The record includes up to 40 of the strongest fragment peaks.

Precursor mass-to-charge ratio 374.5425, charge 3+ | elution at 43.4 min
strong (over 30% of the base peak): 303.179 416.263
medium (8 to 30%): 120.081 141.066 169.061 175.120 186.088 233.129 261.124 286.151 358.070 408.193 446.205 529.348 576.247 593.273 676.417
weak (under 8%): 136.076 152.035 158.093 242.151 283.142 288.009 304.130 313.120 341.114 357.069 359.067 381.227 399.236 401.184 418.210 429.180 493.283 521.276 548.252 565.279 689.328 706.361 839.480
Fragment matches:
imm(F)	120.08
imm(Y)	136.08
a(2)	158.09
b(2)-NH3	169.06
y(1)	175.12
b(2)	186.09
internal PY-CO	233.13
internal LQ	242.15
internal PY	261.12
b(3)	283.14
y(2)-NH3	286.15
y(2)	303.18
y(3)-NH3	399.24
internal PYF	408.19
y(3)	416.26
a(4)	418.21
b(4)-NH3	429.18
b(4)	446.21
internal PYFI	521.28
y(4)	529.35
a(5)	565.28
b(5)-NH3	576.25
b(5)	593.27
y(5)	676.42
b(6)-NH3	689.33
b(6)	706.36
y(6)	839.48
Likeliest peptide: ANPYFILQR
Confidence: 99%
Calculated monoisotopic mass: 1120.6029 Da
Precursor mass error: +2.4 ppm
Protein match: TBC1 domain family member 9 (TBC1D9, Q6ZT07)
Residues: 20-28
Protein's organism: Homo sapiens
Precursor neutral mass: 1120.606 Da

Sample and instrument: Sample source (organism): Homo sapiens. Protein digestion was performed with trypsin. Precursors were fragmented using HCD.